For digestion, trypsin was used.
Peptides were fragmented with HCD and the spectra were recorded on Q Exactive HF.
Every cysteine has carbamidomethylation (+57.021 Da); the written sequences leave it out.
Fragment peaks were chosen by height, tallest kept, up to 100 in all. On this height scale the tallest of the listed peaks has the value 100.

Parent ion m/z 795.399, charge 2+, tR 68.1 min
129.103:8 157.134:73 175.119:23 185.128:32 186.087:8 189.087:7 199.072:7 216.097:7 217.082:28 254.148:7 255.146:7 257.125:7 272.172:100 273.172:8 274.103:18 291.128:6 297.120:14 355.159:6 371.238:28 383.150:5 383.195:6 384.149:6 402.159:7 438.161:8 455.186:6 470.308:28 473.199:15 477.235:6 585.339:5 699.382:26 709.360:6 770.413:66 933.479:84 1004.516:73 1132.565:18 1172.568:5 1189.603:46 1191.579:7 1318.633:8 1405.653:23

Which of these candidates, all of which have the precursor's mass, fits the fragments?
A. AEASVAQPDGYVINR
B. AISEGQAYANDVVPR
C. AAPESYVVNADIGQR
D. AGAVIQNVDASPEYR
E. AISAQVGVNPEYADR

Which one? B, AISEGQAYANDVVPR. Ion matches (b and y): 3 for A, 14 for B, 1 for C, 1 for D and 4 for E.

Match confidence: 0.99
Fragment annotation: 157.13 = a2 | 175.12 = y1 | 185.13 = b2 | 186.09 = internal-GQ | 189.09 = internal-SE-CO | 199.07 = internal-SE-H2O | 217.08 = internal-SE | 254.15 = b3-H2O | 255.15 = y2-NH3 | 257.13 = internal-GQA | 272.17 = y2 | 274.10 = internal-SEG | 371.24 = y3 | 383.20 = b4-H2O | 402.16 = internal-SEGQ | 470.31 = y4 | 585.34 = y5 | 699.38 = y6 | 770.41 = y7 | 933.48 = y8 | 1004.52 = y9 | 1132.57 = y10 | 1172.57 = y11-NH3 | 1189.60 = y11 | 1318.63 = b13 | 1405.65 = y13